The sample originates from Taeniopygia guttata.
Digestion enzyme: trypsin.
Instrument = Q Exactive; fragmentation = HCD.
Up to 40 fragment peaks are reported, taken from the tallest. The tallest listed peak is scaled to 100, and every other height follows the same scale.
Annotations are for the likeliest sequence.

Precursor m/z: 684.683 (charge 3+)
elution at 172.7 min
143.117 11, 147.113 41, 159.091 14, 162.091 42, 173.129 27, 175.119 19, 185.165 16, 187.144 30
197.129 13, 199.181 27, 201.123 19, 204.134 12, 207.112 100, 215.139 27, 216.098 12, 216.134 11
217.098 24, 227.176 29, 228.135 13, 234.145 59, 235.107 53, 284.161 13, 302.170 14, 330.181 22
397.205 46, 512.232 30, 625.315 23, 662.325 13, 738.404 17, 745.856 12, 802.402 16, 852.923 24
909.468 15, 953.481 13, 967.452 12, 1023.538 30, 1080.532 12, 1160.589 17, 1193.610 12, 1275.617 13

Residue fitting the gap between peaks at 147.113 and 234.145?
A difference of 87.032 is observed; it matches serine (S), residue mass 87.032.

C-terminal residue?
K, lysine.

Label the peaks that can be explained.
y1 +K = 147.113 | y2 +S = 234.145 | y3 +Y = 397.205 | y4 +D = 512.232 | y5 +L = 625.315 | y6 +L = 738.404 | y9 +GDI = 1023.538 | y10 +H = 1160.589 | y11 +D = 1275.617 | y13++ +NT = 745.856 | y14++ +L = 802.402 | y15++ +T = 852.923 | y16++ +L = 909.468 | b2 +FS = 235.107 | y2-H2O = 216.134 | b2-H2O = 217.098 | b3-H2O = 330.181 | a2 = 207.112 | internal SL-CO = 173.129 | internal LT-CO = 187.144 | internal LT-H2O = 197.129 | internal IL-CO = 199.181 | internal SL = 201.123 | internal LT = 215.139 | internal NT = 216.098 | internal IL = 227.176 | internal LN = 228.135 | internal SLT-H2O = 284.161 | internal SLT = 302.170

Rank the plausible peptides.
FSLTLNTDHGDILLDYSK (almost certain)

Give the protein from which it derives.
Glucose-6-phosphate isomerase (GPI, H0ZH17), residues 280 to 297.

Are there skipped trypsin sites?
No missed sites.

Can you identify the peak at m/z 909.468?
At m/z 909.468: y16++, corresponding to the last 16 residues (LTLNTDHGDILLDYSK), charge 2+.